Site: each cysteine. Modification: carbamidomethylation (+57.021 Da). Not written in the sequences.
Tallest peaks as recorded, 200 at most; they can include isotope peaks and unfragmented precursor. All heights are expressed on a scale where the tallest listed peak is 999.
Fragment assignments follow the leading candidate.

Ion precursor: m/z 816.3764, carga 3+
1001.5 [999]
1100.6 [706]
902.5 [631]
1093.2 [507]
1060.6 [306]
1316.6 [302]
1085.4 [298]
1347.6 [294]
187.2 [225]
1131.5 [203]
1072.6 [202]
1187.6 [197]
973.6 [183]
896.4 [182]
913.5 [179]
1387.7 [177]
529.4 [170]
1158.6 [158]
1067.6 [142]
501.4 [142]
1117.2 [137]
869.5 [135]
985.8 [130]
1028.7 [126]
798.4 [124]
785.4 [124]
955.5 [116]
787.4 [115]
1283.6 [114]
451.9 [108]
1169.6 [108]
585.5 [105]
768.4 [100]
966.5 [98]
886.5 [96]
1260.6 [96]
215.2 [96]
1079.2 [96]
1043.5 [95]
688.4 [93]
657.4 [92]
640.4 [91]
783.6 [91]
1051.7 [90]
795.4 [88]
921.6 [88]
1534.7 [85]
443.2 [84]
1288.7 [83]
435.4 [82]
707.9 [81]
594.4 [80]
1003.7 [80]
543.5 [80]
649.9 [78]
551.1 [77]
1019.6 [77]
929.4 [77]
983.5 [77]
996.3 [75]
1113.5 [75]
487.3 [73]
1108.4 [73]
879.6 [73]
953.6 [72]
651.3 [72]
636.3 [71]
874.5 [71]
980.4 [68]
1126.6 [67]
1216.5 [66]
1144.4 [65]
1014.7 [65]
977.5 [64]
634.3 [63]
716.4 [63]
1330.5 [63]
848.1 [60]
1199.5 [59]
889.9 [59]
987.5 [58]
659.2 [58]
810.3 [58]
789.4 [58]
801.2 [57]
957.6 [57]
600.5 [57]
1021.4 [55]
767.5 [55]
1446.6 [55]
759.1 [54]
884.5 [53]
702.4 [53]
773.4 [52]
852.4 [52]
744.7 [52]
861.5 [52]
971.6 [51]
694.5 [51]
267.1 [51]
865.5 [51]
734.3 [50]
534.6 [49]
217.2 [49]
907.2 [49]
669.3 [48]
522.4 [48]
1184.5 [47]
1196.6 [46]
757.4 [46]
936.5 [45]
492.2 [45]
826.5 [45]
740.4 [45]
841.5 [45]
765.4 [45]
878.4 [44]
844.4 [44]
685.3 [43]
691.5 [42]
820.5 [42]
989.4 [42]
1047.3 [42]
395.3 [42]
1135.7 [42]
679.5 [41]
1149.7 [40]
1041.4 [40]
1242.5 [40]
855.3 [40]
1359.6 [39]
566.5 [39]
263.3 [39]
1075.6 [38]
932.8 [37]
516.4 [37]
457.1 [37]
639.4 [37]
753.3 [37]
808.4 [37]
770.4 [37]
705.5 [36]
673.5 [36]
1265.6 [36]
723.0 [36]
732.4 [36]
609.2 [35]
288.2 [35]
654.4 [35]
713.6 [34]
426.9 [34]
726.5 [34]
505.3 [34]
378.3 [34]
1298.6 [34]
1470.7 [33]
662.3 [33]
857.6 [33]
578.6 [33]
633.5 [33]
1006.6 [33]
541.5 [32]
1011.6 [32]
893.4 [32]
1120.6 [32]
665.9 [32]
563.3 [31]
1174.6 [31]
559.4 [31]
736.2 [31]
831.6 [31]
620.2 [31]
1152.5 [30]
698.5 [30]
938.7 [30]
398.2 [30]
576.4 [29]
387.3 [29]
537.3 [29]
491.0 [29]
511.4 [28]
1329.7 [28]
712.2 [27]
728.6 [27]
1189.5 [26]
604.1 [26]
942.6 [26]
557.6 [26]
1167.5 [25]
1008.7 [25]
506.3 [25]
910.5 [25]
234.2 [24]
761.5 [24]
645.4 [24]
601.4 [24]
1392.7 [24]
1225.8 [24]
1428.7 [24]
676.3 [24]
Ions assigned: [(529.4, "y4"), (657.4, "y5 +Q"), (785.4, "y6 +Q"), (913.5, "y7 +Q"), (1060.6, "y8 +M(ox)"), (1131.5, "y9 +A"), (1260.6, "y10 +E"), (1347.6, "y11 +S"), (1446.6, "y12 +V"), (1117.2, "y19++"), (215.2, "b2 +TI"), (716.4, "b6"), (902.5, "b8 +GE"), (451.9, "b8++"), (1001.5, "b9 +V"), (501.4, "b9++"), (1100.6, "b10 +V"), (1187.6, "b11 +S"), (594.4, "b11++"), (1316.6, "b12 +E"), (1387.7, "b13 +A"), (1534.7, "b14 +M(ox)"), (1028.7, "b18++"), (1093.2, "b19++ +E"), (1158.6, "b20++ +M"), (1113.5, "y9-H2O"), (884.5, "b8-H2O"), (585.5, "b11-H2O++"), (187.2, "a2"), (688.4, "a6"), (973.6, "a9"), (1043.5, "y18-H2O++ or y8-NH3")]
Match: TIETRDGEVVSEAM(ox)QQQHEML (99%)
Formula: C99H163N29O39S2
Calculated monoisotopic mass: 2446.1104 Da
Precursor mass error: -1.3 ppm
Intensity explained: 43%
Protein match: Desmin (DES, A0A6J0THG0)
Organism: Pogona vitticeps
Order taken from the database: T1-I2, E3-D6, G7-E8

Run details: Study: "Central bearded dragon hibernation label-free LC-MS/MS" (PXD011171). The origin of the sample is Pogona vitticeps. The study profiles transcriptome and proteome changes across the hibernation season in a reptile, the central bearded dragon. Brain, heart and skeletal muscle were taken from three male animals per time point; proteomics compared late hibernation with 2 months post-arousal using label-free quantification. The digestion used trypsin. Recorded on Orbitrap Fusion Lumos. Fragments were measured at unit resolution, so match them within 0.5 m/z.